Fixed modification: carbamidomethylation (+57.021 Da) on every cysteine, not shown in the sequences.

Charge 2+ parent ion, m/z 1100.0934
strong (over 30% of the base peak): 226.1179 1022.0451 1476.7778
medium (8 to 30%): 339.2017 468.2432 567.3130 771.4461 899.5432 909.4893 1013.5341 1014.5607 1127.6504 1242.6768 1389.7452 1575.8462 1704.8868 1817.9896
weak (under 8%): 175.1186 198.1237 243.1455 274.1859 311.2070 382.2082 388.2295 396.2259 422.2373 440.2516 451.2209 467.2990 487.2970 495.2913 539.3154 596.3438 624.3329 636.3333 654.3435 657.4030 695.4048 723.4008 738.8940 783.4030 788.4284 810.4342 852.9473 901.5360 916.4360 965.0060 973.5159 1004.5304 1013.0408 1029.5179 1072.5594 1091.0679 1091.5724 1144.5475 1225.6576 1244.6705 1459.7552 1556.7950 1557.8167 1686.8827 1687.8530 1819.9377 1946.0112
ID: GVPQIEVSFDIDKNGIVNVR - almost certain, 99%
Monoisotopic mass: 2198.1695 Da | Mass error: +1.2 ppm | Bond coverage: 17 of 19 | Source protein: Chaperone protein DnaK (dnaK, A0ABN3ZBE7) | Organism: Bacillus atrophaeus | Observed mass: 2198.172 Da | Stretches of unproven order: G1-V2, G15-I16
Interpreted peaks: y1 (175.1186), int. PQ-CO (198.1237), int. PQ (226.1179), int. KN (243.1455), y2 (274.1859), int. PQI (339.2017), b4 (382.2082), y3 (388.2295), a5 (467.2990), int. PQIE (468.2432), y4 (487.2970), b5 (495.2913), int. PQIEV (567.3130), b6 (624.3329), int. PQIEVS (654.3435), y6 (657.4030), a7 (695.4048), b7 (723.4008), y13++ (738.8940), y7 (771.4461), y14++ (788.4284), b8 (810.4342), y15++ (852.9473), y8 (899.5432), y16++ (909.4893), y17-NH3++ (965.0060), y17++ (973.5159), b19++ (1013.0408), y18-NH3++ (1013.5341), y9 (1014.5607), y18++ (1022.0451), parent-NH3++ (1091.5724), y10 (1127.6504), y11-NH3 (1225.6576), y11 (1242.6768), y12 (1389.7452), y13-NH3 (1459.7552), y13 (1476.7778), y14 (1575.8462), y15-H2O (1686.8827), y15-NH3 (1687.8530), y15 (1704.8868)

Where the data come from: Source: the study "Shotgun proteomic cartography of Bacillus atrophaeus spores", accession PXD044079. Sample source (organism): Bacillus atrophaeus ATCC 9372. Sample conditions: strain: ATCC 9372; material: spores; extract: SDS-PAGE single band, trypsin digest. Peptides were generated by digestion with trypsin. MS used: Q Exactive HF.